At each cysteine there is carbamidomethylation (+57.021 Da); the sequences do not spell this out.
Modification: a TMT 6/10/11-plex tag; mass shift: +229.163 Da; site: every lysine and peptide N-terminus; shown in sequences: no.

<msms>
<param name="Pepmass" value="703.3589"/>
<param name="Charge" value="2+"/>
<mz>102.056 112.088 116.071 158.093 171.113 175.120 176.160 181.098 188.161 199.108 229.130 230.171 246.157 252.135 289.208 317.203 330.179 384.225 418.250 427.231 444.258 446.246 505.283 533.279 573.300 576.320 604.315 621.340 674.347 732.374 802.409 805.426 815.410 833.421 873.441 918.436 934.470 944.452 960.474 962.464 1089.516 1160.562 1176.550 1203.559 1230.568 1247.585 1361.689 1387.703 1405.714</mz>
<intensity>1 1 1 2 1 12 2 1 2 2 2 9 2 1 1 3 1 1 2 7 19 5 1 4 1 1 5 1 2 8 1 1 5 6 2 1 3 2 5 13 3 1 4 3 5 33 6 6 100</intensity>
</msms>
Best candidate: SESAQTEPTAR (confidence 0.99)
Mods: only the fixed ones; Formula: C54[13C]4H97N16[15N]O23; Error: -1.1 ppm; Intensity explained: 77%; Bonds covered: 9 of 10; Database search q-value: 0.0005; From protein: Uncharacterized conserved protein (H16_A2820, Q0K7X3); Protein positions: 2-12; Species: Cupriavidus necator; Order not fixed by the main ion series: P8-T9
Assigned peaks: 102.056: Imm-E, 112.088: Imm-R-NH3, 158.093: y1-NH3, 175.120: y1, 229.130: y2-NH3, 230.171: cleaved tag, 246.157: y2, 289.208: a1, 317.203: b1, 330.179: y3-NH3, 418.250: a2, 427.231: y4-NH3, 444.258: y4, 446.246: b2, 505.283: a3, 533.279: b3, 573.300: y5, 576.320: a4, 604.315: b4, 674.347: y6, 732.374: b5, 802.409: y7, 805.426: a6, 815.410: b6-H2O, 833.421: b6, 873.441: y8, 934.470: a7, 944.452: b7-H2O, 960.474: y9, 962.464: b7, 1089.516: y10, 1160.562: b9, 1405.714: precursor

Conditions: This sample is of Cupriavidus necator H16 origin. Recorded for this sample: strain: H16; material: cells. Enzyme: trypsin. Acquired on Q Exactive. Fragment peaks have been charge-reduced to 1+ wherever their charge could be determined.